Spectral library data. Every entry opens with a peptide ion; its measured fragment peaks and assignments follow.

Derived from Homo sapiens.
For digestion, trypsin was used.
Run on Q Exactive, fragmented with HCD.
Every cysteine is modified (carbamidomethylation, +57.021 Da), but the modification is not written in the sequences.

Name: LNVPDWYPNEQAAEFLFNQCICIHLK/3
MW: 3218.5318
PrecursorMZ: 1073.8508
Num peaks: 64
110.072 4 imm. H
120.081 22 imm. F
129.103 3 y1-H2O
130.087 3 y1-NH3
136.076 4 imm. Y
147.113 4 y1
159.092 11 imm. W
183.113 8
185.093 2 int(PD-CO)
186.124 2
189.160 4
200.140 6 a2
201.087 2 int(AE)
211.108 12 b2-NH3
212.103 6 int(PN)
213.087 14 int(PD)
228.135 100 b2
230.113 2
233.166 2 int(FL-CO)
251.151 7 int(IH)
260.198 4 y2
261.160 2 int(FL)
282.181 2
302.404 3
322.156 2
327.203 10 b3
341.146 6 int(PNE)
397.257 10 y3
399.167 21 int(PDW)
411.182 2 int(CIH)
469.207 6 int(PNEQ)
510.340 2 y4
534.236 9
540.244 5 int(PNEQA)
551.237 2
562.231 9 int(PDWY)
594.737 2
611.279 3 int(PNEQAA)
651.274 2
660.283 2
670.373 10 y5
688.791 3
724.310 2
725.365 2 b6
740.323 6
783.460 4 y6
887.394 2
888.428 4 b7
943.489 7 y7
993.492 3
1018.393 2
1071.545 2 y8
1092.568 2
1158.056 3 y19-NH3++
1166.567 7 y19++
1167.069 11 y19++ iso1
1185.589 7 y9
1193.617 2
1301.542 3
1332.658 8 y10
1445.745 4 y11
1447.680 3
1592.807 3 y12
1721.861 2 y13
Conf.: 99%

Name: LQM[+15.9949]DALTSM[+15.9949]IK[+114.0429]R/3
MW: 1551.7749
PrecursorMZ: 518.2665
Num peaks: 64
101.072 15 imm. Q
102.056 16
110.072 31
115.051 29
120.081 66
129.103 64
130.087 26
131.118 66
136.076 78
141.103 31
144.081 93
147.113 34
167.056 15
169.087 14
171.113 19
173.129 86
175.119 100 y1
187.072 16
187.145 21
189.160 16
199.181 15
201.124 29
204.134 22
215.139 17
219.908 23
225.124 33 b2-NH3
227.128 14
235.075 18
242.150 63 b2
249.160 42
263.070 48
270.109 16
271.141 15
273.134 14
277.155 17
288.204 26
290.160 21
299.062 59
315.167 15
334.107 78 int(M[+15.9949]DA)
354.198 16
361.184 16
374.103 37
382.710 25 y5++
415.038 14
417.258 78 y2
445.140 42
447.192 20 int(M[+15.9949]DAL)
504.216 20 b4
524.248 14
530.343 98 y3
557.243 18 b5-H2O
558.227 17 b5-NH3
575.251 54 b5
613.380 44 y4-CH4SO
677.379 40 y4
679.351 19
688.335 18 b6
696.331 17
700.413 78 y5-CH4SO
751.365 16
764.412 64 y5
801.463 47 y6-CH4SO
865.459 39 y6
Conf.: 99%

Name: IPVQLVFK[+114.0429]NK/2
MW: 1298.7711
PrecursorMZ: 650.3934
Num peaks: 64
101.072 34 imm. Q
102.056 10
110.072 72
120.081 58 imm. F
123.081 21
129.066 14
129.103 59 y1-H2O
130.087 29 y1-NH3
136.076 42
141.102 15
143.118 12
147.113 36 y1
155.082 12
157.134 9
158.093 10
169.134 100
173.129 14
175.119 31
183.150 47 a2
185.165 80
186.088 11
187.145 14
189.160 11
197.129 61
200.103 24
201.124 36
211.144 67 b2
213.160 39
214.156 12
219.232 23
223.155 16
226.119 28
228.135 23
229.118 13
239.114 11
242.150 15
243.146 11 y2-H2O
244.129 10 y2-NH3
251.151 11
261.156 39 y2
271.141 33
285.193 13
292.202 10 b3-H2O
310.213 17 b3
313.188 17
325.188 97 int(PVQ)
341.219 20 int(VQL)
390.214 22
410.277 10 a4
438.272 60 b4
486.787 19
494.307 10
503.295 44 y3
504.260 14 int(FK[+114.0429]N)
537.342 20 int(PVQLV)
551.356 11 b5
593.853 36 y9++
602.364 32 int(LVFK[+114.0429])
715.448 18
749.433 52 y5
862.517 51 y6
973.547 31 y7-NH3
990.577 33 y7
1089.645 28 y8
Conf.: 98%

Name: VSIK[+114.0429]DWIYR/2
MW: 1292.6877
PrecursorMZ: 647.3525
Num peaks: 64
101.072 9
110.072 24
120.081 39
129.103 32
130.087 15
136.076 34 imm. Y
141.103 9
147.113 21
157.134 5
158.093 5 y1-NH3
159.113 28 a2
171.150 52
173.129 38
175.119 37 y1
183.114 5
185.165 27
187.108 28 b2
187.145 8
189.160 19
197.129 7
199.144 29
199.181 5
201.124 18
207.113 13
213.160 14
215.140 5
218.044 6
226.155 6
235.108 6
235.118 5
243.146 7
244.166 5
246.182 7
249.161 7
271.141 16
282.182 13 b3-H2O
286.213 100
321.156 7 y2-NH3
338.183 37 y2
356.230 7
358.174 7
399.298 7
419.089 10
433.283 16
440.739 6
443.263 7 int(SIK[+114.0429])
451.268 18 y3
469.249 14
497.759 17 y6++
525.793 5
540.797 7
554.302 13 y7++
590.332 8
613.851 8
614.397 5
637.348 49 y4
683.338 8
752.375 64 y5
880.470 6
937.487 5
994.513 46 y6
1080.577 6
1107.597 14 y7
1194.631 9 y8
Conf.: 99%